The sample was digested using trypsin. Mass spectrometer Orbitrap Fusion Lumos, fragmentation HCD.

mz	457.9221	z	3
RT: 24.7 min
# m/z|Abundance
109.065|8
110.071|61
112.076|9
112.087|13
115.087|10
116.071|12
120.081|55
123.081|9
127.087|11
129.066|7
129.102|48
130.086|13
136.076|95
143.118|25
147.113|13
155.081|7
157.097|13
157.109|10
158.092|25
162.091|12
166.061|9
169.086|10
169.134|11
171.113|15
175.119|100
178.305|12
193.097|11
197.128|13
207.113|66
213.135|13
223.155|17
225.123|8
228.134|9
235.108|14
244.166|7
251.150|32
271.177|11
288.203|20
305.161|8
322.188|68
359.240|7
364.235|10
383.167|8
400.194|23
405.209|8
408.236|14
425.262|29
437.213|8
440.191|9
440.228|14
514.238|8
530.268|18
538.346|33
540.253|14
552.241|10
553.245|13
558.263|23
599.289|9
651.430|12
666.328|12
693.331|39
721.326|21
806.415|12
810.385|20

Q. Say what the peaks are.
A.
* 175.119 = y1 +R
* 288.203 = y2 +L
* 425.262 = y3 +H
* 213.135 = y3++
* 538.346 = y4 +I
* 651.430 = y5 +I
* 400.194 = b3 +RQD
* 558.263 = b5 +GT
* 721.326 = b6 +Y
* 157.109 = y1-H2O
* 158.092 = y1-NH3
* 271.177 = y2-NH3
* 408.236 = y3-NH3
* 383.167 = b3-NH3
* 440.191 = b4-NH3
* 540.253 = b5-H2O
* 530.268 = a5
* 693.331 = a6
* 364.235 = int(IIH)
* 110.071 = immonium H
* 112.087 = immonium R-NH3
* 136.076 = immonium Y

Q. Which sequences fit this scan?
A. RQDGTYIIHLR
Assignment confidence: 99%

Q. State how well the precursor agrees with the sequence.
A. Calculated m/z 457.9212 implies an error of +1.9 ppm.

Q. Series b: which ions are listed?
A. b3, b5 and b6.

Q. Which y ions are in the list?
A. y1, y2, y3, y4 and y5.

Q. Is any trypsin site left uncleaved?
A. The count is 1, after R1.